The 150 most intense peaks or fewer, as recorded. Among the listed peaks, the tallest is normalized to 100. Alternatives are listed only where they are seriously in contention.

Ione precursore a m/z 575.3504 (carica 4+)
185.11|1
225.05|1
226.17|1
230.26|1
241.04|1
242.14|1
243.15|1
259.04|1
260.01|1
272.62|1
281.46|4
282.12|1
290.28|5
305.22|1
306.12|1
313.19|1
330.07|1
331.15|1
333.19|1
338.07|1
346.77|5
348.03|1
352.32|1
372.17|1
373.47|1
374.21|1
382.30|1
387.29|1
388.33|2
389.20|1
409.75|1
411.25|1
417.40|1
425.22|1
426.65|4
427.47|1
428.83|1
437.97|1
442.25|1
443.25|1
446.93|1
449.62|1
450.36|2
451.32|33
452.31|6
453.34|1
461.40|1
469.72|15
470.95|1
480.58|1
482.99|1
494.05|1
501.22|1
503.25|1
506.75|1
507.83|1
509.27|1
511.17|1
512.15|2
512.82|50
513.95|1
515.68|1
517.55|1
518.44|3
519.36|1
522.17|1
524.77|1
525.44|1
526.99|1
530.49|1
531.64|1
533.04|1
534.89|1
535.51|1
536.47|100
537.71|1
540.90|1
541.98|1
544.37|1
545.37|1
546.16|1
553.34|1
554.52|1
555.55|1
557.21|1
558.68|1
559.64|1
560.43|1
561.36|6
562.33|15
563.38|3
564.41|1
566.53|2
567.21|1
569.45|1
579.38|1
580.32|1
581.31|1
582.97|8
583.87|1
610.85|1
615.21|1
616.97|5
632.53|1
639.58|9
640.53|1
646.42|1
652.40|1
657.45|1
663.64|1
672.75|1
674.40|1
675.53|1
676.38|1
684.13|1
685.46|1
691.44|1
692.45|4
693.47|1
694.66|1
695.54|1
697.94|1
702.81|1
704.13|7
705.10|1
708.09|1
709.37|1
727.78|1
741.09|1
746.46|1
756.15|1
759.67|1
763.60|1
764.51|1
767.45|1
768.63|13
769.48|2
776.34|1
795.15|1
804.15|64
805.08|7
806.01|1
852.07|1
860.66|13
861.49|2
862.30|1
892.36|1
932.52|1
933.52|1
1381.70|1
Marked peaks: y1 +K[+304.2071] = 451.32, y2^2 +Q = 290.28, y3 +L = 692.45, y3^2 = 346.77, b2^2 +[+304.2071]-NK[+304.2071] = 426.65, b4^2 +LA = 518.44, b5^2 +E = 582.97, b6^2 +L = 639.58, b7^2 +E = 704.13, b8^2 +E = 768.63, b9^2 +A = 804.15, b10^2 +L = 860.66, y2-18 = 561.36, y2-17 = 562.33, y1 isotope = 452.31, y2-17 isotope = 563.38, y3 isotope = 693.47
Proposed peptides:
- [+304.2071]-NK[+304.2071]LAELEEALQK[+304.2071]	confident, 99%
Molecular formula: C84[13C]21H179N19[15N]6O30
Error: -2.2 ppm
Intensity explained: 45%
Bond coverage: 9 of 11
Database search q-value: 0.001
From protein: Keratin, type II cytoskeletal 5 (KRT5, P13647)
Residues: 430-441
Protein's organism: Homo sapiens
Observed mass: 2297.372 Da

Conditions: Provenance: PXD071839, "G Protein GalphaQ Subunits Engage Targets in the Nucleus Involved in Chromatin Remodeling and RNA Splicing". Derived from Homo sapiens. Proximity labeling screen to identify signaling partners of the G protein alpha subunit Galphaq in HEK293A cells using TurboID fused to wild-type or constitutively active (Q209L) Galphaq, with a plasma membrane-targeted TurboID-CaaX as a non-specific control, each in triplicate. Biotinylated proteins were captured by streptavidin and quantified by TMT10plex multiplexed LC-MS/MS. Sample details: strain: HEK293A; material: cells; extract: streptavidin pulldown of biotinylated proteins; multiplexed conditions: Galphaq(Q209L)-TurboID, Galphaq(wild type)-TurboID, TurboID-CaaX control. The protease here was trypsin. The fragmentation method was CID, and the measurements were made on Orbitrap Fusion. Fragment m/z values are accurate only to about 0.5.